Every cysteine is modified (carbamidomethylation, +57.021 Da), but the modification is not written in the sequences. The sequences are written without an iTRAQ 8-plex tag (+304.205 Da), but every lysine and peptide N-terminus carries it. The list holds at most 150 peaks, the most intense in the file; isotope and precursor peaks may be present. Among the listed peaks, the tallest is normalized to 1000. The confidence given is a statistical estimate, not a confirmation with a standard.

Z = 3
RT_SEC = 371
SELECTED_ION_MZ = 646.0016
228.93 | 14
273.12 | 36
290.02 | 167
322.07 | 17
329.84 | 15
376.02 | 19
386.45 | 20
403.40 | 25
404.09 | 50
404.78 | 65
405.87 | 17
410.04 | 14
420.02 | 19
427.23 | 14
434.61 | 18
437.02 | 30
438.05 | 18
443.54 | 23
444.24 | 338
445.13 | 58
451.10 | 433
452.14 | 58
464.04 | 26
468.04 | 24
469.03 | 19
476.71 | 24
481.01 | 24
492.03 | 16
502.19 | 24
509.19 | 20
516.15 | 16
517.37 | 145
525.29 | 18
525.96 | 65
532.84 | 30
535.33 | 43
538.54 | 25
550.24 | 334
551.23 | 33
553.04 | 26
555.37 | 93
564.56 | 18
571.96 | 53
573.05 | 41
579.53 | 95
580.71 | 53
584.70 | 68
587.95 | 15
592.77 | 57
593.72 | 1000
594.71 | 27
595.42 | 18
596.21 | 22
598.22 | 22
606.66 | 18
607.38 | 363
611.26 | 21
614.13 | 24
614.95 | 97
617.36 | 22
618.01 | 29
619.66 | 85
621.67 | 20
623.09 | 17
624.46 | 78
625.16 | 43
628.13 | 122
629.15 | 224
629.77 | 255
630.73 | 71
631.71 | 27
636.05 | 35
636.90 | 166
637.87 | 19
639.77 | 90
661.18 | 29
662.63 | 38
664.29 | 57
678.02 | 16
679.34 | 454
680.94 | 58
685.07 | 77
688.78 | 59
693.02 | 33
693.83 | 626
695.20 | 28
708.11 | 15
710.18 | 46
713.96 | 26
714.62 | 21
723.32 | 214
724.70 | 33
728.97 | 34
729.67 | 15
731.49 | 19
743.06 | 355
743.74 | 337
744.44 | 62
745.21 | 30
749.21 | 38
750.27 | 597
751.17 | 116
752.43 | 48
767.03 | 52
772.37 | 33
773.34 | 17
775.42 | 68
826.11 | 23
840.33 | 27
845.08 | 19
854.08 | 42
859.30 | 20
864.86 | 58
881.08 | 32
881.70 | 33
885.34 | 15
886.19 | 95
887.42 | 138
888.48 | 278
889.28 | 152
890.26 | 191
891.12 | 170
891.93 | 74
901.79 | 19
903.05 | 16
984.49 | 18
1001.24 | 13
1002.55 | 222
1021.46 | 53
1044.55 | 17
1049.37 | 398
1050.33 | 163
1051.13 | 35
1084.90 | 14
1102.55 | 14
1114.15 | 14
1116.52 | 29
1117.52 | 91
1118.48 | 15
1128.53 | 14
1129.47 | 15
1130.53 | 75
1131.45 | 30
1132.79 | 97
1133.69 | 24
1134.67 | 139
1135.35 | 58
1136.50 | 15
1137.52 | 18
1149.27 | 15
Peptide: SESDYYHAEVK [confident]
Modifications: only the fixed ones
Chemical formula: C72[13C]14H130N20[15N]2O28
Precursor mass error: -0.3 ppm
Explained intensity: 47%
Bond coverage: 7 of 10
Organism: Saccharomyces cerevisiae
Annotation:
444.24 → y5²⁺
451.10 → y1
452.14 → y1 13C
550.24 → y2
551.23 → y2 13C
593.72 → b7²⁺
607.38 → y7²⁺
629.77 → b8²⁺
679.34 → y3
693.83 → b9²⁺
723.32 → b4
743.06 → b10²⁺
750.27 → y4
751.17 → y4 13C
886.19 → b5
887.42 → y5
1049.37 → b6

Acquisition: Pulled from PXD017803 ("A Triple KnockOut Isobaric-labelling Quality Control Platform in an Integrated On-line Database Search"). The sample was prepared from Saccharomyces cerevisiae. The peptides come from proteins digested with trypsin. The method of fragmentation was CID. MS2 resolution: low (0.5 m/z tolerance).